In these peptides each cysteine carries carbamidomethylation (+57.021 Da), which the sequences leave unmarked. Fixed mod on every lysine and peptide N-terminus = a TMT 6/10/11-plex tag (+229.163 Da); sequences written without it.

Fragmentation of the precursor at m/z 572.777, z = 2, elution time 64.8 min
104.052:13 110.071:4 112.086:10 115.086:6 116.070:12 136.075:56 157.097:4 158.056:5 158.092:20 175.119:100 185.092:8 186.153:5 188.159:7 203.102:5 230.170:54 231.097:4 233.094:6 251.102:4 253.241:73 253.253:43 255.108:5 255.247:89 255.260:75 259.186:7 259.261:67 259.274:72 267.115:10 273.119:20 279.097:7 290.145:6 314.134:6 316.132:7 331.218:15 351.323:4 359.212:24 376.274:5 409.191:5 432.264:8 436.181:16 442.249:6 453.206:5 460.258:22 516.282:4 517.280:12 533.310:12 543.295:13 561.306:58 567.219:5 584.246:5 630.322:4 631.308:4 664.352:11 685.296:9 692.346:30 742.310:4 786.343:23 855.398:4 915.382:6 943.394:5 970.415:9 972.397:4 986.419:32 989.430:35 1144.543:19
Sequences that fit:
  ETTMYDR [high, 99%]
Elemental formula: C45[13C]4H78N11[15N]O17S
Calculated mass: 1143.5433 Da
Share of listed intensity explained: 46%
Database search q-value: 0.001
What each peak is:
104.052 13 imm(M)
110.071 4 unknown
112.086 10 imm(R-NH3)
115.086 6 unknown
116.070 12 unknown
136.075 56 imm(Y)
157.097 4 unknown
158.056 5 unknown
158.092 20 y1-NH3
175.119 100 y1
185.092 8 unknown
186.153 5 unknown
188.159 7 unknown
203.102 5 unknown
230.170 54 cleaved tag
231.097 4 unknown
233.094 6 unknown
251.102 4 unknown
253.241 73 unknown
253.253 43 unknown
255.108 5 unknown
255.247 89 unknown
255.260 75 unknown
259.186 7 unknown
259.261 67 unknown
259.274 72 unknown
267.115 10 unknown
273.119 20 y2-NH3
279.097 7 unknown
290.145 6 y2
314.134 6 unknown
316.132 7 unknown
331.218 15 a1
351.323 4 unknown
359.212 24 b1
376.274 5 unknown
409.191 5 unknown
432.264 8 a2
436.181 16 y3-NH3
442.249 6 b2-H2O
453.206 5 y3
460.258 22 b2
516.282 4 unknown
517.280 12 unknown
533.310 12 a3
543.295 13 b3-H2O
561.306 58 b3
567.219 5 y4-NH3
584.246 5 y4
630.322 4 unknown
631.308 4 unknown
664.352 11 a4
685.296 9 y5
692.346 30 b4
742.310 4 unknown
786.343 23 y6
855.398 4 unknown
915.382 6 unknown
943.394 5 unknown
970.415 9 unknown
972.397 4 unknown
986.419 32 unknown
989.430 35 unknown
1144.543 19 prec

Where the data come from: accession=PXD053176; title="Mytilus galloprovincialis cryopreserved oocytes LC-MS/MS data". Source species: Mytilus galloprovincialis. Experimental condition: material: oocytes; multiplexed conditions: seawater control, DMSO 1.5 M, ethylene glycol 1.5 M, each cryoprotectant with flash freezing or monitored slow freezing; fraction: 1. The peptides result from digestion with trypsin. Instrument of acquisition: LTQ Orbitrap Elite.